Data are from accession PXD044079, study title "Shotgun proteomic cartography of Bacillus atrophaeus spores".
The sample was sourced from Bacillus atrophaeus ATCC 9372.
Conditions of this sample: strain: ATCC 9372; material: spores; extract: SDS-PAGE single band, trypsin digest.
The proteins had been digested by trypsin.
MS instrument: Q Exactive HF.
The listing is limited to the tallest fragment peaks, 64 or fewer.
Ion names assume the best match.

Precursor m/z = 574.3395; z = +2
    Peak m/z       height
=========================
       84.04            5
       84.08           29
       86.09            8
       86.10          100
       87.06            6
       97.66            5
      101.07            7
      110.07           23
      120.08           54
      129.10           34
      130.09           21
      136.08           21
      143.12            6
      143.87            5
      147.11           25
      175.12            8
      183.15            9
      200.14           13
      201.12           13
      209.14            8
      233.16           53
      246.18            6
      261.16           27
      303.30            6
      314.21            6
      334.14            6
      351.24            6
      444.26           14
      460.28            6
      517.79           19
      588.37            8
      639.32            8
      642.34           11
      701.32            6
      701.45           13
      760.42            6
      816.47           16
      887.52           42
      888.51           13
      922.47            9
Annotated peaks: 147.11 y1, 246.18 y2, 460.28 y4, 588.37 y5, 701.45 y6, 351.24 y6^2, 816.47 y7, 887.52 y8, 444.26 y8^2, 517.79 y9^2, 261.16 b2, 129.10 y1-H2O, 130.09 y1-NH3, 233.16 a2, 334.14 int FAD, 84.08 K-NH3 immonium, 86.10 L/I immonium, 120.08 F immonium
Peptide call: LFADLKDVVK [near certain, 99%]
Elemental formula: C54H90N12O15
Mass error: -0.4 ppm
Intensity explained: 70%
Cleavages seen: 8 of 9
Measured neutral mass: 1146.664 Da